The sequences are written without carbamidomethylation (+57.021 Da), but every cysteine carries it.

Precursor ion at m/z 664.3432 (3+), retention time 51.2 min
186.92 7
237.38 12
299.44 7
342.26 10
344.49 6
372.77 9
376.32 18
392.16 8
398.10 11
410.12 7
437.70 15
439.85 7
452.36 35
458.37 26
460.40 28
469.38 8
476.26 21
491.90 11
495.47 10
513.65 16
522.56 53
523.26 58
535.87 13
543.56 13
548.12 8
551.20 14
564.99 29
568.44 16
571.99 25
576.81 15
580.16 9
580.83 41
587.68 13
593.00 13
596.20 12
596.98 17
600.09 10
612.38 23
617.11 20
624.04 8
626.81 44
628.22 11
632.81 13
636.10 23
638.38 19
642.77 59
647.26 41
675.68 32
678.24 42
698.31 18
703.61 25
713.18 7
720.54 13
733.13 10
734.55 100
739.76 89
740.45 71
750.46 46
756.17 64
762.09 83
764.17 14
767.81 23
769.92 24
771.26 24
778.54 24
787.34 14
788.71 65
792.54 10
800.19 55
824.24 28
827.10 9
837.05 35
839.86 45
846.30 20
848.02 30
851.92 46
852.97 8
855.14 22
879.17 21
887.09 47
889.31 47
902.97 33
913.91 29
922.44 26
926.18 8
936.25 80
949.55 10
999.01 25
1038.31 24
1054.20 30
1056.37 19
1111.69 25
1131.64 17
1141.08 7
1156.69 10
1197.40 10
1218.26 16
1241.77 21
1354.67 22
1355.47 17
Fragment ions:
* 452.36 = y4
* 523.26 = y5 +A
* 750.46 = y7 +NI
* 739.76 = y14(2+)
* 846.30 = y16(2+) +VD
* 740.45 = b6
* 678.24 = b12(2+)
* 851.92 = b15(2+) +IAY
* 612.38 = b11-H2O(2+)
Possible sequences:
1) LWVDLLDAEGENIAYAAK (confidence 0.99)
Mods: none
Formula: C91H139N21O29
Mass error: +1.5 ppm
Explained intensity: 17%
Cleavages seen: 8 of 17
Source protein: Beta-galactosidase (C8U37_11660, A0A2T5IG11)
Location: 200-217
Protein's organism: Trichococcus patagoniensis
Measured neutral mass: 1990.008 Da
Residues whose order the peaks leave open: L1-W2, V3-D4, D7-E11, A16-K18

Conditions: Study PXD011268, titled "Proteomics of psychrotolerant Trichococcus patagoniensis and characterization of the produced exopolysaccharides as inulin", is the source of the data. This one is from Trichococcus patagoniensis. Recorded for this sample: strain: DSM 18806T; material: cells; treatment: growth at 30 °C; extract: French press lysate, in-gel tryptic digest; fraction: gel slice a. Proteolysis was carried out with trypsin. How were the spectra acquired? On LTQ Orbitrap, using CID. Fragment masses are of low resolution, good to about 0.5 m/z.